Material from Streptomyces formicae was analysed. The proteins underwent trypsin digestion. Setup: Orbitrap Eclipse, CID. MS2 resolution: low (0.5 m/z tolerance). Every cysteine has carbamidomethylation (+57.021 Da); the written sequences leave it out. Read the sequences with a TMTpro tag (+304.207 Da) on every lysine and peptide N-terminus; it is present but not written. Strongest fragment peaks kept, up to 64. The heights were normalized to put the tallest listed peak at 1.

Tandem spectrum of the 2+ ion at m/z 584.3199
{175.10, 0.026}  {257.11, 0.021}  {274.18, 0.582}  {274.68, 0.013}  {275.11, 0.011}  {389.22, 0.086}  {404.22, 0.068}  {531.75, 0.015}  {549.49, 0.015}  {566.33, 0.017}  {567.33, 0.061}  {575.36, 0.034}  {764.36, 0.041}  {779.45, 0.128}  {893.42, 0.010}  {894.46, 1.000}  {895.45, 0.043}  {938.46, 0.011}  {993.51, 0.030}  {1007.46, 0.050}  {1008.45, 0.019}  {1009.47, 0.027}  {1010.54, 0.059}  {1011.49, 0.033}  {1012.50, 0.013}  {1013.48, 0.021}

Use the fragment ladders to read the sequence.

Taking the precursor at m/z 584.3199 with its charge of 2+, we get a neutral mass of 1166.625 Da.

Here is the y series, read from the C-terminus and starting from water plus a proton (19.018):
y1 175.10: +156.08 = R
y2 274.18: +99.08 = V
y3 389.22: +115.04 = D
y 764.36: +375.14 = residues not identified by this step
The last y ion falls 403.27 short of MH+, which corresponds to V with the terminal +304.21

From the N-terminus, the b series, with one proton (1.007) as its origin:
b1 404.22: +403.21 = V with the terminal +304.21
b2 567.33: +163.11 = Y
b4 779.45: +212.12 = a gap consistent with D + P, or L/I + V
b5 894.46: +115.01 = D
b6 993.51: +99.05 = V
Delta mass, final b ion to full peptide (MH+ minus water): 156.11 = R

What the steps support is VY[gap 212.12]DVR; they leave the rest open.

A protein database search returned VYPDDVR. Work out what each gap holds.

212.12 = PD (calculated 212.080)
Its calculated mass is 1166.626 Da, and the precursor gives 1166.625.

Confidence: 0.99
Fragment ions: 175.10 -> y(1); 257.11 -> y(2)-NH3; 274.18 -> y(2); 389.22 -> y(3); 404.22 -> b(1); 567.33 -> b(2); 575.36 -> parent-H2O²⁺; 764.36 -> y(6); 779.45 -> b(4); 894.46 -> b(5); 895.45 -> b(5) iso1; 993.51 -> b(6)